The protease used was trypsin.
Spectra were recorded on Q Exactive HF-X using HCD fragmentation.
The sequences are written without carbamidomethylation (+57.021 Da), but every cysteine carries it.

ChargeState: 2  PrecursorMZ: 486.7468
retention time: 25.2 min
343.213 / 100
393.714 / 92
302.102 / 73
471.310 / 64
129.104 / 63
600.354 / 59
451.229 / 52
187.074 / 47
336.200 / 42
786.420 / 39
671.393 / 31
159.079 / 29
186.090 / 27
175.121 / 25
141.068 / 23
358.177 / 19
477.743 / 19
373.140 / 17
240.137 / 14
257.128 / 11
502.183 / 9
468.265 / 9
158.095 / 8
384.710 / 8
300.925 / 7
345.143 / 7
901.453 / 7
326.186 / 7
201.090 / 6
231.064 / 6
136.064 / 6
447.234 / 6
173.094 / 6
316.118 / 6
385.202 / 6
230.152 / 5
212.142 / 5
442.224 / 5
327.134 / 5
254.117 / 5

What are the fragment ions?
{"y(1)-17": 158.095, "a(2)": 159.079, "int. AE-28": 173.094, "y(1)": 175.121, "b(2)": 187.074, "int. AE": 201.090, "int. DD": 231.064, "b(3)": 302.102, "int. DAE": 316.118, "y(3)-17": 326.186, "y(6)^2": 336.200, "y(3)": 343.213, "a(4)": 345.143, "b(4)": 373.140, "y(7)-18^2": 384.710, "y(7)-17^2": 385.202, "y(7)^2": 393.714, "y(8)-18^2": 442.224, "y(8)^2": 451.229, "y(4)": 471.310, "p-18^2": 477.743, "b(5)": 502.183, "y(5)": 600.354, "y(6)": 671.393, "y(7)": 786.420, "y(8)": 901.453}

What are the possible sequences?
ADDAEKPAR [confident]

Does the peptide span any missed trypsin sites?
No missed cleavages.